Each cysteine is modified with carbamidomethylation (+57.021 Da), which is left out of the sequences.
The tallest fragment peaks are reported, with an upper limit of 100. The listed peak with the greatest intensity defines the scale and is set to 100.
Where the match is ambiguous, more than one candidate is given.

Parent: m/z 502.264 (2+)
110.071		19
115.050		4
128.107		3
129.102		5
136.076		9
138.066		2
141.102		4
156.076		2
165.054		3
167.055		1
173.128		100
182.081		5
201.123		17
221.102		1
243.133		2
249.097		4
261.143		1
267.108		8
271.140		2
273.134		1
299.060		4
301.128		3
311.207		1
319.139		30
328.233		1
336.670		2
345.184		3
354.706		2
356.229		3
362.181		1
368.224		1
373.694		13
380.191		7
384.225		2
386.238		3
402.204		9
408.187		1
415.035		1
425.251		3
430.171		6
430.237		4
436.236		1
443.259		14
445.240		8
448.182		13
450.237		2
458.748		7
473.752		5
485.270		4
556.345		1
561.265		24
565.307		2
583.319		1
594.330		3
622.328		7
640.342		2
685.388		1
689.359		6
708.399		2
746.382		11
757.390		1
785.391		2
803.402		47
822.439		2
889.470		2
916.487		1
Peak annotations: 173.13 is a2; 803.40 is y5; 319.14 is y2; 561.27 is y4; 110.07 is Imm-H; 201.12 is b2; 443.26 is b3; 448.18 is y3; 402.20 is y5(2+); 136.08 is Imm-Y; 267.11 is EH internal; 622.33 is K[+114.0429]LEH internal; 380.19 is LEH internal; 458.75 is y6(2+); 430.17 is y3-H2O; 182.08 is y1; 485.27 is K[+114.0429]LE internal; 249.10 is EH-H2O internal; 301.13 is y2-H2O; 356.23 is LK[+114.0429] internal; 425.25 is b3-H2O; 785.39 is y5-H2O; 822.44 is b6; 450.24 is y6-NH3(2+); 243.13 is LE internal; 362.18 is LEH-H2O internal; 328.23 is LK[+114.0429]-CO internal; 685.39 is b5; 556.35 is b4; 916.49 is y6
Top candidate: SLK[+114.0429]LEHY
Certainty: 0.99
Chemical formula: C45H70N12O14
Theoretical neutral mass: 1002.5134 Da
Bond coverage: 6 of 6
Source protein: CD151 antigen (CD151, P48509)
Location: 247-253
Measured neutral mass: 1002.513 Da
Residues whose order the peaks leave open: none

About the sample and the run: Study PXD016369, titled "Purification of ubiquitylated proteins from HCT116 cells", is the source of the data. Sample organism: Homo sapiens. Sample details: strain: HCT116; material: cells; health: colon carcinoma; treatment: untreated; dose: 0 M; time: 0 min; extract: di-Gly peptide enrichment of TUBE-captured ubiquitylated proteins. Protease for the digest: trypsin. Acquisition instrument: Q Exactive.